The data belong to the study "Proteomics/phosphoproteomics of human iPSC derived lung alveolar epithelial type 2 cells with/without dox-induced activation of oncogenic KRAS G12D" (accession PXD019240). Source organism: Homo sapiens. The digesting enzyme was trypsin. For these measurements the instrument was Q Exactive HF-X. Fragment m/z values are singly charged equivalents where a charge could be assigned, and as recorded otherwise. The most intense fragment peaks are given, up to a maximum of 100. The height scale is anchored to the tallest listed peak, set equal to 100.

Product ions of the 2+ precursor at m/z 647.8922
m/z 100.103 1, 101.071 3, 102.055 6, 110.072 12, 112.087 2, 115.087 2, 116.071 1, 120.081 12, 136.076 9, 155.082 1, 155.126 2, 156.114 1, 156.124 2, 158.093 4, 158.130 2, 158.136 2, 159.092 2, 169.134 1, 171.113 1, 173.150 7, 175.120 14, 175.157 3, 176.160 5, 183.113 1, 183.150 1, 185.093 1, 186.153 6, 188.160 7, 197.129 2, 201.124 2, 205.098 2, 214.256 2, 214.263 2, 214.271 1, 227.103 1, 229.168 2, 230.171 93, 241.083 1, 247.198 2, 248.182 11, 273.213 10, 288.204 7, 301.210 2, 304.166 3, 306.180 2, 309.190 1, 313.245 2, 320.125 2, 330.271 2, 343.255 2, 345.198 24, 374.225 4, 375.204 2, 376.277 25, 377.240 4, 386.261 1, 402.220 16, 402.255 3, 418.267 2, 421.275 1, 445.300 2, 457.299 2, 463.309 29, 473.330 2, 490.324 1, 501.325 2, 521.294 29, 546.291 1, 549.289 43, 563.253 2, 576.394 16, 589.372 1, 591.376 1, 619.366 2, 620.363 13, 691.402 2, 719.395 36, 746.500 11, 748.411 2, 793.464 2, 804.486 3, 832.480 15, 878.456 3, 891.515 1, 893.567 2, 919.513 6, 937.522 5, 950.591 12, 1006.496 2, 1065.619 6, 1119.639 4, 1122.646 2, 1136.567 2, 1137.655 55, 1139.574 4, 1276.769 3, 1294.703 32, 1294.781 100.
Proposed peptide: [TMT6plex]-DGFVALSK[TMT6plex]
ID confidence: 98%
Molecular formula: C54[13C]8H101N11[15N]2O16 | Calculated mass: 1293.7698 Da | Precursor error: +0.0 ppm | Cleavages seen: 6 of 7 | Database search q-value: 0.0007 | Protein match: ATP-dependent RNA helicase DDX1 (DDX1, Q92499) | Residues: 253-260 | Protein's organism: Homo sapiens | Measured neutral mass: 1293.770 Da
Peak assignments: 120.081: imm. F; 230.171: intact tag; 304.166: int(GFV); 345.198: b1; 374.225: a2; 375.204: int(GFVA); 376.277: y1; 402.220: b2; 445.300: y2-18; 463.309: y2; 521.294: a3; 549.289: b3; 576.394: y3; 691.402: a5; 719.395: b5; 746.500: y5; 804.486: a6; 832.480: b6; 891.515: a7; 893.567: y6; 919.513: b7; 950.591: y7; 1294.781: p